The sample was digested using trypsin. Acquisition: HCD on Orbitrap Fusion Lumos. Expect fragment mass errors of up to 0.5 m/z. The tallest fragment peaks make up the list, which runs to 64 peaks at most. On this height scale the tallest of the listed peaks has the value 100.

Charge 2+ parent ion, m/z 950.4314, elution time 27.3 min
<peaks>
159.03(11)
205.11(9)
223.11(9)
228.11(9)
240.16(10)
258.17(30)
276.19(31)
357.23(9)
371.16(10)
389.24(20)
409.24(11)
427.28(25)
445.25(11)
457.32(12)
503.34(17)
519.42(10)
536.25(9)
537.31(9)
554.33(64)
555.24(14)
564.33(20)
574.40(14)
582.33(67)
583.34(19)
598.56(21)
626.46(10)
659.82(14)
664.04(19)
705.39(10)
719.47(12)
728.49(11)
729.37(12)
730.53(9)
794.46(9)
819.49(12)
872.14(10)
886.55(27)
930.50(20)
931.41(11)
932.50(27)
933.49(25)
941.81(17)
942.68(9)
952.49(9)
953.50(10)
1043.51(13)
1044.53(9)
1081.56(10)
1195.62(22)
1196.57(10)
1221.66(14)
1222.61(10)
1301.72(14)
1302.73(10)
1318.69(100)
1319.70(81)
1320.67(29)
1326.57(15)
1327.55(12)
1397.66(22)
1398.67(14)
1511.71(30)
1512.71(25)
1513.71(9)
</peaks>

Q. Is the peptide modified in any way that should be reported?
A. The answer is no.

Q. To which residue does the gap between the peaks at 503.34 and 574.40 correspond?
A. Observed 71.06, residue mass 71.04, matched to alanine (A).

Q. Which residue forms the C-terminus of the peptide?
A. K (lysine).

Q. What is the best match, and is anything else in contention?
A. SAAGSAHPGTDENMANIEK
Match confidence: 99%
Alternative assignments: -

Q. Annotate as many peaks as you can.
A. 276.19 -> y(2), 389.24 -> y(3), 503.34 -> y(4), 574.40 -> y(5), 705.39 -> y(6), 819.49 -> y(7), 1221.66 -> y(11), 1318.69 -> y(12), 659.82 -> y(12) 2+, 728.49 -> y(13) 2+, 159.03 -> b(2), 445.25 -> b(6), 582.33 -> b(7), 952.49 -> b(11), 1081.56 -> b(12), 1195.62 -> b(13), 598.56 -> b(13) 2+, 1326.57 -> b(14), 664.04 -> b(14) 2+, 1397.66 -> b(15), 1511.71 -> b(16), 258.17 -> y(2)-H2O, 930.50 -> y(8)-H2O, 427.28 -> b(6)-H2O, 564.33 -> b(7)-H2O, 554.33 -> a(7), 583.34 -> b(7) M+1, 931.41 -> y(8)-H2O M+1, 1196.57 -> b(13) M+1, 1222.61 -> y(11) M+1, 1319.70 -> y(12) M+1, 1327.55 -> b(14) M+1, 1398.67 -> b(15) M+1, 1512.71 -> b(16) M+1

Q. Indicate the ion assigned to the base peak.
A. m/z 1318.69 is labelled y(12), which refers to the last 12 residues (PGTDENMANIEK), charge 1+.

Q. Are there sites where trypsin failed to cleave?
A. Zero.

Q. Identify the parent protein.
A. Fe2OG dioxygenase domain-containing protein (Tb11.01.2740, Q383I2), residues 561 to 579.

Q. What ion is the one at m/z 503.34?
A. The annotation at m/z 503.34 is y(4), which stands for the last 4 residues (NIEK), charge 1+.